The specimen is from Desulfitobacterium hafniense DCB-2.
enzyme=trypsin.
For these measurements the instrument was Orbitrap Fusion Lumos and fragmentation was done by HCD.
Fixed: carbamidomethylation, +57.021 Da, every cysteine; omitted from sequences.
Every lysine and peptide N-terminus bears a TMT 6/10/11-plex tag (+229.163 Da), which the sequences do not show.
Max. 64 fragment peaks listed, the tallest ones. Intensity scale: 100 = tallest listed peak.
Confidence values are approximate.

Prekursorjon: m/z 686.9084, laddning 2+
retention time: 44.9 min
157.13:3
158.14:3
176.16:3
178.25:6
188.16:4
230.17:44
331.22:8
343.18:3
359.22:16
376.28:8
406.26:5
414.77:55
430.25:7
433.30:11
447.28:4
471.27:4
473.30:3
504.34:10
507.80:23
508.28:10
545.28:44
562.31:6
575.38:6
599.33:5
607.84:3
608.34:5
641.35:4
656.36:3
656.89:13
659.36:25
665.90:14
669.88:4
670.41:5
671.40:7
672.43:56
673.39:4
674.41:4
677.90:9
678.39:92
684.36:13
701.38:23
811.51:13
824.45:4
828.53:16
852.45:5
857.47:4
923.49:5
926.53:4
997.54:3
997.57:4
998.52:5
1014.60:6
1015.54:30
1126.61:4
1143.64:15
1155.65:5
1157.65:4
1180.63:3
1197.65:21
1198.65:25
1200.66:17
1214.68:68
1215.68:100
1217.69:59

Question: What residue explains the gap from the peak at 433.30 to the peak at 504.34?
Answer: A residue mass of 71.04, that of alanine (A), matches the observed gap of 71.04.

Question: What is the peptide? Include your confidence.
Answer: EADRPAAGK
Confidence: 0.99

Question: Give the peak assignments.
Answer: 678.39 [precursor-NH3 2+] | 672.43 [y5] | 414.77 [y6 2+] | 230.17 [intact tag] | 545.28 [b3] | 507.80 [y8 2+] | 701.38 [b4] | 828.53 [y6] | 359.22 [b1] | 811.51 [y6-NH3] | 684.36 [b4-NH3] | 433.30 [y2] | 504.34 [y3] | 677.90 [precursor-H2O 2+] | 376.28 [y1] | 331.22 [a1] | 430.25 [b2] | 575.38 [y4] | 1014.60 [y8] | 852.45 [b6-NH3] | 406.26 [y6-NH3 2+] | 923.49 [b7-NH3] | 926.53 [y7-NH3] | 673.39 [a4] | 997.57 [y8-NH3] | 997.54 [b8] | 343.18 [ADR internal]

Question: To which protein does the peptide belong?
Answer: DUF1330 domain-containing protein (Dhaf_0517, B8FUT8), residues 15 to 23.

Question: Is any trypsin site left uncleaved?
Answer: The peptide contains none.

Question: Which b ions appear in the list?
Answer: b1, b2, b3, b4 and b8.

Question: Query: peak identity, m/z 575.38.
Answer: Identity of m/z 575.38: y4 - the last 4 residues (AAGK), charge 1+.